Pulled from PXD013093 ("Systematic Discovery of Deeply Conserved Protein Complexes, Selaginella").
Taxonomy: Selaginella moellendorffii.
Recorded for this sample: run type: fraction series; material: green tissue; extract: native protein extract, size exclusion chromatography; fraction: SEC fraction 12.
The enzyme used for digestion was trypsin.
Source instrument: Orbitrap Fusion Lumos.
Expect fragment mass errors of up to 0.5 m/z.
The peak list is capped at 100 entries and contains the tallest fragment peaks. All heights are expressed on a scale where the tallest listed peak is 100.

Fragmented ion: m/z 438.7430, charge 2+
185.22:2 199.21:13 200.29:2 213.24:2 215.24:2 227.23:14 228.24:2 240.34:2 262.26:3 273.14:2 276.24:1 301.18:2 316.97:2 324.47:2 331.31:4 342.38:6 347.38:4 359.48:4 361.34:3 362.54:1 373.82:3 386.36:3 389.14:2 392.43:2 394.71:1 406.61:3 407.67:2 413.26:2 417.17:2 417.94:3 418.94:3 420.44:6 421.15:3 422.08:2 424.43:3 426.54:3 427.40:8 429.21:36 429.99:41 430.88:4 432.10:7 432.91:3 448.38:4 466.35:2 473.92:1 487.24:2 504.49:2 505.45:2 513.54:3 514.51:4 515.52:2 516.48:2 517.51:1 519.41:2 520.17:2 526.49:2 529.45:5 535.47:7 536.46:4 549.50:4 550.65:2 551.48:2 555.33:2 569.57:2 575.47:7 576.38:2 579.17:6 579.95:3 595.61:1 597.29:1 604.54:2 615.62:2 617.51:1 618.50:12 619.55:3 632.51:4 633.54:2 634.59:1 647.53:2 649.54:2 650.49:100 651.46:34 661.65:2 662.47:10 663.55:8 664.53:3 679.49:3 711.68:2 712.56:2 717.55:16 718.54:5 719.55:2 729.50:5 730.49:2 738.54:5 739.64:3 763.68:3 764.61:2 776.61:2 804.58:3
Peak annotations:
262.26 → y2 +SR
361.34 → y3 +V
448.38 → y4 +S
535.47 → y5 +S
650.49 → y6 +D
227.23 → b2 +LI
342.38 → b3 +D
632.51 → y6-H2O
199.21 → a2
429.99 → prec-H2O 2+
633.54 → y6-H2O isotope
651.46 → y6 isotope
What it could be:
1) LIDSSVSR	secure, 98%
Elemental formula: C36H65N11O14 | Calculated mass: 875.4712 Da | Intensity explained: 43% | Bonds covered: 5 of 7